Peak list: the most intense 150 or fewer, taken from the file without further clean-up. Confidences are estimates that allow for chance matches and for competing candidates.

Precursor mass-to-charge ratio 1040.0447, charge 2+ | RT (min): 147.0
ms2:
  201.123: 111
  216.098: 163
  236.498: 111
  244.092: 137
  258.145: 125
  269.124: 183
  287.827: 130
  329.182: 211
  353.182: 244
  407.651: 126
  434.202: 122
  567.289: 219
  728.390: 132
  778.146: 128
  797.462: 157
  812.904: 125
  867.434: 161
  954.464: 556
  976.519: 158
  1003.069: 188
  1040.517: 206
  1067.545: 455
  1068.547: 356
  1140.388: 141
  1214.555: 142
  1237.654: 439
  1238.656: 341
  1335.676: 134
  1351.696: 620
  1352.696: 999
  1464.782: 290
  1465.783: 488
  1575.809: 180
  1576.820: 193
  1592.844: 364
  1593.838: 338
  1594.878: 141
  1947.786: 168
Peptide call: GTQSLQLNGLLSNSVSGTFR 90%
PTMs: none | Precursor error: -0.4 ppm | Bond coverage: 8 of 19 | Order taken from the database: G1-L5, G9-L10, N13-V15, S16-R20
Labelled peaks: 201.123 -> int. SL, 216.098 -> int. QS, 269.124 -> b3-18, 329.182 -> int. QSL, 567.289 -> y5, 728.390 -> b7, 867.434 -> y8, 954.464 -> y9, 1067.545 -> y10, 1068.547 -> y10 iso1, 1237.654 -> y12, 1238.656 -> y12 iso1, 1351.696 -> y13, 1352.696 -> y13 iso1, 1464.782 -> y14, 1465.783 -> y14 iso1, 1575.809 -> y15-17, 1576.820 -> y15-17 iso1, 1592.844 -> y15, 1593.838 -> y15 iso1

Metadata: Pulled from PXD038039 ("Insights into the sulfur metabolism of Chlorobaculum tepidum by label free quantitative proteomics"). Species: Chlorobaculum tepidum TLS. Sample conditions: material: whole cell lysate; time: 20 hours post incubation. Peptides were produced with trypsin as the protease. Method used for fragmentation: HCD.